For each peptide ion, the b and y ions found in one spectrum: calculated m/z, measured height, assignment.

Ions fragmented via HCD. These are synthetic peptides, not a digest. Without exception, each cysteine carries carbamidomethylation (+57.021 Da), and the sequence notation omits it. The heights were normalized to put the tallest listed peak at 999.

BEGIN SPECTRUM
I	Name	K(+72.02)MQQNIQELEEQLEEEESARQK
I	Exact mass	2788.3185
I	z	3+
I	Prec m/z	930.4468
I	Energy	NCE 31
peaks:
* Mz 332.1638 Int 999 <b2>
* Mz 460.2224 Int 954 <b3>
* Mz 1105.5120 Int 776 <y9>
* Mz 976.4694 Int 718 <y8>
* Mz 923.9369 Int 710 <y15++>
* Mz 1218.5961 Int 574 <y10>
* Mz 1295.1085 Int 517 <y21++>
* Mz 815.4080 Int 416 <b6>
* Mz 847.4268 Int 370 <y7>
* Mz 1101.5297 Int 349 <y18++>
* Mz 738.3522 Int 329 <y12++>
* Mz 1346.6547 Int 316 <y11>
* Mz 431.2725 Int 313 <y3>
* Mz 1229.5883 Int 308 <y20++>
* Mz 718.3842 Int 289 <y6>
* Mz 702.3239 Int 270 <b5>
* Mz 987.9662 Int 265 <y16++>
* Mz 1165.5590 Int 260 <y19++>
* Mz 1475.6973 Int 240 <y12>
* Mz 589.3416 Int 238 <y5>
* Mz 1044.5082 Int 218 <y17++>
* Mz 536.7582 Int 202 <b8++>
* Mz 1604.7399 Int 186 <y13>
* Mz 593.3002 Int 155 <b9++>
* Mz 275.1714 Int 153 <y2>
* Mz 859.4156 Int 140 <y14++>
* Mz 1717.8239 Int 135 <y14>
* Mz 147.1128 Int 134 <y1>
* Mz 502.3096 Int 119 <y4>
* Mz 673.8309 Int 118 <y11++>
* Mz 1036.4780 Int 112 <b16++>
* Mz 943.4666 Int 104 <b7>
* Mz 488.7383 Int 94 <y8++>
* Mz 1100.9994 Int 84 <b17++>
* Mz 1846.8665 Int 74 <y15>
* Mz 216.1399 Int 65 <y3++>
* Mz 1072.5092 Int 52 <b8>
* Mz 472.2369 Int 48 <b7++>
* Mz 1322.1138 Int 45 <b21++>
* Mz 609.8017 Int 39 <y10++>
* Mz 802.8735 Int 36 <y13++>
* Mz 588.2810 Int 34 <b4>
* Mz 1974.9250 Int 20 <y16>
* Mz 1684.8210 Int 17 <b13>
* Mz 553.2596 Int 17 <y9++>
* Mz 294.6441 Int 12 <b4++>
* Mz 1443.6785 Int 8 <b11>
END SPECTRUM

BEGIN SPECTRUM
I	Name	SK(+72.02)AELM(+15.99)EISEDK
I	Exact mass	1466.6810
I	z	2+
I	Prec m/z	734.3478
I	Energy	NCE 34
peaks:
* Mz 288.1554 Int 999 <b2>
* Mz 1180.5402 Int 834 <y10>
* Mz 478.2144 Int 737 <y4>
* Mz 359.1925 Int 645 <b3>
* Mz 147.1128 Int 508 <y1>
* Mz 1109.5031 Int 353 <y9>
* Mz 262.1397 Int 274 <y2>
* Mz 980.4605 Int 244 <y8>
* Mz 591.2985 Int 235 <y5>
* Mz 867.3764 Int 222 <y7>
* Mz 720.3410 Int 195 <y6>
* Mz 488.2351 Int 154 <b4>
* Mz 391.1823 Int 64 <y3>
END SPECTRUM

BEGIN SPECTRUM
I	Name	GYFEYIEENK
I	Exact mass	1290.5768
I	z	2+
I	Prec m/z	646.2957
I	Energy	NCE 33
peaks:
* Mz 795.3883 Int 999 <y6>
* Mz 924.4309 Int 618 <y7>
* Mz 519.2409 Int 594 <y4>
* Mz 632.3250 Int 494 <y5>
* Mz 1071.4993 Int 494 <y8>
* Mz 261.1557 Int 463 <y2>
* Mz 221.0921 Int 460 <b2>
* Mz 390.1983 Int 266 <y3>
* Mz 368.1605 Int 214 <b3>
* Mz 147.1128 Int 86 <y1>
* Mz 497.2031 Int 78 <b4>
* Mz 536.2533 Int 24 <y8++>
* Mz 660.2664 Int 21 <b5>
* Mz 398.1978 Int 10 <y6++>
END SPECTRUM

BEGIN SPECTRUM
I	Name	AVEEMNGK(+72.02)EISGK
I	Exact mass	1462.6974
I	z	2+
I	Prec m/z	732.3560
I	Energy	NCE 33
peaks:
* Mz 171.1128 Int 999 <b2>
* Mz 904.4734 Int 797 <y8>
* Mz 291.1663 Int 746 <y3>
* Mz 790.4305 Int 722 <y7>
* Mz 147.1128 Int 609 <y1>
* Mz 1035.5139 Int 532 <y9>
* Mz 404.2504 Int 495 <y4>
* Mz 1293.5991 Int 483 <y11>
* Mz 533.2930 Int 423 <y5>
* Mz 1164.5565 Int 387 <y10>
* Mz 204.1343 Int 302 <y2>
* Mz 300.1554 Int 226 <b3>
* Mz 429.1980 Int 129 <b4>
* Mz 733.4091 Int 119 <y6>
END SPECTRUM

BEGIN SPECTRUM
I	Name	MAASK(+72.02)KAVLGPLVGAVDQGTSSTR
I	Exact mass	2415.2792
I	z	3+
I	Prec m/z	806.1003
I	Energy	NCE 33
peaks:
* Mz 1078.5123 Int 999 <y11>
* Mz 851.3854 Int 440 <y8>
* Mz 950.4537 Int 303 <y9>
* Mz 736.3584 Int 263 <y7>
* Mz 608.2998 Int 228 <y6>
* Mz 1177.5808 Int 221 <y12>
* Mz 1021.4909 Int 216 <y10>
* Mz 175.1190 Int 202 <y1>
* Mz 1444.7390 Int 107 <y15>
* Mz 1387.7175 Int 100 <y14>
* Mz 450.2307 Int 83 <y4>
* Mz 694.3624 Int 73 <y14++>
* Mz 589.2940 Int 62 <y12++>
* Mz 363.1987 Int 56 <y3>
* Mz 426.1963 Int 53 <y8++>
* Mz 551.2784 Int 47 <y5>
* Mz 722.8732 Int 44 <y15++>
* Mz 779.4152 Int 40 <y16++>
END SPECTRUM

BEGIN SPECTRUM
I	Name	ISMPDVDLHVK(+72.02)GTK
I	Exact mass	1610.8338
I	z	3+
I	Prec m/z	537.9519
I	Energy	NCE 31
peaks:
* Mz 640.8459 Int 999 <y11++>
* Mz 201.1234 Int 386 <b2>
* Mz 969.5364 Int 158 <y8>
* Mz 741.4254 Int 154 <y6>
* Mz 534.8060 Int 128 <y9++>
* Mz 505.2980 Int 127 <y4>
* Mz 305.1819 Int 118 <y3>
* Mz 604.3665 Int 109 <y5>
* Mz 592.3195 Int 102 <y10++>
* Mz 147.1128 Int 97 <y1>
* Mz 706.3661 Int 95 <y12++>
* Mz 1280.6844 Int 86 <y11>
* Mz 427.7584 Int 73 <y7++>
* Mz 854.5094 Int 67 <y7>
* Mz 1183.6317 Int 64 <y10>
* Mz 485.2718 Int 57 <y8++>
* Mz 371.2163 Int 49 <y6++>
* Mz 1068.6047 Int 45 <y9>
* Mz 248.1605 Int 29 <y2>
* Mz 544.2435 Int 9 <b5>
* Mz 682.8476 Int 8 <b12++>
* Mz 749.8821 Int 4 <y13++>
* Mz 302.6869 Int 4 <y5++>
* Mz 758.3389 Int 3 <b7>
END SPECTRUM

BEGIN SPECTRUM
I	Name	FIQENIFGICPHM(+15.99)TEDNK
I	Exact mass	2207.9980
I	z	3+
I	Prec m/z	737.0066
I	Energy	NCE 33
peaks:
* Mz 987.4200 Int 999 <y8>
* Mz 261.1557 Int 986 <y2>
* Mz 261.1598 Int 986 <b2>
* Mz 389.2183 Int 395 <b3>
* Mz 606.2729 Int 241 <y5>
* Mz 890.3672 Int 240 <y7>
* Mz 753.3083 Int 240 <y6>
* Mz 376.1827 Int 203 <y3>
* Mz 445.6873 Int 199 <y7++>
* Mz 147.1128 Int 191 <y1>
* Mz 494.2137 Int 152 <y8++>
* Mz 632.3038 Int 132 <b5>
* Mz 518.2609 Int 99 <b4>
* Mz 745.3879 Int 92 <b6>
* Mz 1317.5562 Int 88 <y11>
* Mz 505.2253 Int 85 <y4>
* Mz 659.2817 Int 84 <y11++>
* Mz 949.4778 Int 23 <b8>
END SPECTRUM

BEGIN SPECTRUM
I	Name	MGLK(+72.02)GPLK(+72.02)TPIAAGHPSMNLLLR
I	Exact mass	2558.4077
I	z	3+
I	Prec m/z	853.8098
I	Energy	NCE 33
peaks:
* Mz 943.5394 Int 999 <y8>
* Mz 1489.8308 Int 832 <y14>
* Mz 745.4190 Int 431 <y14++>
* Mz 1029.5801 Int 370 <y19++>
* Mz 795.9429 Int 369 <y15++>
* Mz 1001.0693 Int 287 <y18++>
* Mz 1137.6198 Int 261 <y10>
* Mz 1208.6569 Int 247 <y11>
* Mz 189.0692 Int 225 <b2>
* Mz 1590.8784 Int 216 <y15>
* Mz 1279.6940 Int 215 <y12>
* Mz 302.1533 Int 150 <b3>
* Mz 896.0009 Int 145 <y16++>
* Mz 969.5438 Int 136 <b8>
* Mz 502.2694 Int 130 <b4>
* Mz 175.1190 Int 123 <y1>
* Mz 1080.5983 Int 103 <y9>
* Mz 640.3506 Int 87 <y12++>
* Mz 846.4866 Int 62 <y7>
* Mz 559.2908 Int 48 <b5>
* Mz 952.5430 Int 48 <y17++>
* Mz 769.4277 Int 48 <b7>
* Mz 1129.6381 Int 46 <y20++>
* Mz 604.8320 Int 46 <y11++>
* Mz 759.4545 Int 42 <y6>
* Mz 1070.5914 Int 40 <b9>
* Mz 1392.7781 Int 37 <y13>
* Mz 696.8926 Int 37 <y13++>
* Mz 288.2030 Int 31 <y2>
* Mz 540.8028 Int 31 <y9++>
* Mz 401.2871 Int 21 <y3>
END SPECTRUM